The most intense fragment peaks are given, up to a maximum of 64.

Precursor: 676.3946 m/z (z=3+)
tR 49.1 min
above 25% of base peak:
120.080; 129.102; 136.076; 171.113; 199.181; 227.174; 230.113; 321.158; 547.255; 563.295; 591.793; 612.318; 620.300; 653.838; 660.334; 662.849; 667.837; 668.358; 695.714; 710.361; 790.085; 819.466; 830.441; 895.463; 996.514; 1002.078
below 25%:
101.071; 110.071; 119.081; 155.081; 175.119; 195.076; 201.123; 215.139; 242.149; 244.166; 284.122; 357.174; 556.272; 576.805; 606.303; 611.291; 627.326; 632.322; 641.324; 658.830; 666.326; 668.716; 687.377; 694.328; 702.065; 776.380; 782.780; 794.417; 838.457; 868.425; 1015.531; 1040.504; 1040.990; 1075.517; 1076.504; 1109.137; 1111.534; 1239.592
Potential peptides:
1. LILPVTLYVNAGILPEC[Propionamide]K [doubtful]
Precursor neutral mass: 2026.162 Da
Assigned peaks:
ion	m/z
y1-H2O	129.102
imm. Y	136.076
a2	199.181
b2	227.174
y2	321.158
y4	547.255
y5	660.334
y7	830.441

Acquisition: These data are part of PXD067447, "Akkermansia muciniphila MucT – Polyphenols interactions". Species: Akkermansia muciniphila ATCC BAA-835. Sample details: strain: MucT (ATCC BAA-835); material: cells; medium: basal medium; treatment: vehicle control; time: 21 h. Proteins were proteolysed with trypsin. MS/MS on Orbitrap Exploris 480, fragmentation by HCD.